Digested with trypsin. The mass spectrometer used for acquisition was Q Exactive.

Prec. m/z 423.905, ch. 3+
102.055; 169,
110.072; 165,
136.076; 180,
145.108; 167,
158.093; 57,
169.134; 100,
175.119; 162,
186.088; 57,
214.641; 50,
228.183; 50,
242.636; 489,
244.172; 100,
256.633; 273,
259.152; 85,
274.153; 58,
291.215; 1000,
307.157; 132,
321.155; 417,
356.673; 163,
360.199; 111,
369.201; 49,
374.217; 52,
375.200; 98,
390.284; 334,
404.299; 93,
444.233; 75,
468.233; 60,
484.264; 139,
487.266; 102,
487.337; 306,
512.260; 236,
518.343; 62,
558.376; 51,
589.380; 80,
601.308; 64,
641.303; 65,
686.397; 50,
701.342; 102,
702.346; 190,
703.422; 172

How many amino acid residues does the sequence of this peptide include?
9 amino acid residues.

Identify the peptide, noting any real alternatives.
1. [+144.1021]-ETHEAAPVK[+144.1021]	firm

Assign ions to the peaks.
291.215: y1, 390.284: y2, 487.337: y3, 244.172: y3++, 558.376: y4, 274.153: b1, 375.200: b2, 512.260: b3, 256.633: b3++, 641.303: b4, 321.155: b4++, 356.673: b5++, 484.264: a3, 102.055: immonium E, 110.072: immonium H, 145.108: intact tag

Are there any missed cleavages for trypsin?
It has none.